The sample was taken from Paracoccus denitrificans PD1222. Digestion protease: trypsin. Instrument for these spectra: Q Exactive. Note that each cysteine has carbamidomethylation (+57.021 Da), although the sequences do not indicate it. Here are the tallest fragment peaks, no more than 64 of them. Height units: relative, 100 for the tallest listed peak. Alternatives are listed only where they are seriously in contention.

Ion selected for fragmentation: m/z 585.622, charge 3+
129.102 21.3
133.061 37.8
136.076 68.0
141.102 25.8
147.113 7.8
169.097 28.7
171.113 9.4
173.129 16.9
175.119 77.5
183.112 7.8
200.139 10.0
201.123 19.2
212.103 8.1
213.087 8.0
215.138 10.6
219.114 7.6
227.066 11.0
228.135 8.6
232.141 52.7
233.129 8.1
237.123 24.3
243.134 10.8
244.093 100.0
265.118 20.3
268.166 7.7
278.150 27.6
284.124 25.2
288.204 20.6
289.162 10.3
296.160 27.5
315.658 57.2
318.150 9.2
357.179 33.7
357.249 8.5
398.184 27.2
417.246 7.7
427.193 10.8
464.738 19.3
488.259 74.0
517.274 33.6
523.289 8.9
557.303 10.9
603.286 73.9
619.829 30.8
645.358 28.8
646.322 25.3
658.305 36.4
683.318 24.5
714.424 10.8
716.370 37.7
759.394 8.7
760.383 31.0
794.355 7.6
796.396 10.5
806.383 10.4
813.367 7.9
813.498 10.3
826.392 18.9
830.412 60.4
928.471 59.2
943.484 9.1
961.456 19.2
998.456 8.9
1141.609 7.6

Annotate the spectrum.
y1 (175.119) | b2-17 (227.066) | b2 (244.093) | int PPT-18 (278.150) | int PPT (296.160) | b3 (357.179) | y4 (488.259) | int PPTIN (523.289) | y5 (603.286) | y11(2+) (619.829) | y6 (716.370) | b7-18 (794.355) | y7 (830.412)

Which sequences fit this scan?
DQICPPTINLDNQAR
Conf.: firm
Runners-up: none

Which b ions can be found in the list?
b2 and b3.

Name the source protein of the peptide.
3-oxoacyl-[acyl-carrier-protein] synthase 2 (Pden_2904, A1B644), residues 366 to 380.